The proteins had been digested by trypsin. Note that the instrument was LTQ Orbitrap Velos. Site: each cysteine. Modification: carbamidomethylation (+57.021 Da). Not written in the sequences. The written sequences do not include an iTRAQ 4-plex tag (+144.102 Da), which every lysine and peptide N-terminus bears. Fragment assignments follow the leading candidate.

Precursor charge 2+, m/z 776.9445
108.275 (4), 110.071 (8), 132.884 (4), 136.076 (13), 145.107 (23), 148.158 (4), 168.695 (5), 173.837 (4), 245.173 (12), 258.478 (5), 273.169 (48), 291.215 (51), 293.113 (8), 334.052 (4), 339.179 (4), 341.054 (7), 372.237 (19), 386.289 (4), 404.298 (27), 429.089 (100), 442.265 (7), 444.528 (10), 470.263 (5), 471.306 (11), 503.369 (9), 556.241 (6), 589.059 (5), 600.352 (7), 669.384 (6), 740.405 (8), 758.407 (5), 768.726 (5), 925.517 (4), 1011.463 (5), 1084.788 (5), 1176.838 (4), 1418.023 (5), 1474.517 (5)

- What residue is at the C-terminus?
  Residue: lysine (K).

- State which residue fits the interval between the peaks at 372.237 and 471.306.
  The gap is 99.069, which matches valine (V), residue mass 99.068.

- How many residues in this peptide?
  Number of residues: 11.

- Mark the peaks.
  291.215 is y1+, 404.298 is y2+, 503.369 is y3+, 273.169 is b1+, 372.237 is b2+, 471.306 is b3+, 600.352 is b4+, 386.289 is y2-H2O+, 740.405 is b6-H2O+, 245.173 is a1+, 293.113 is YE internal, 136.076 is Imm-Y, 145.107 is cleaved tag

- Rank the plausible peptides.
  QVVESAYEVIK - secure, 99%

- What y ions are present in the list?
  y1, y2 and y3.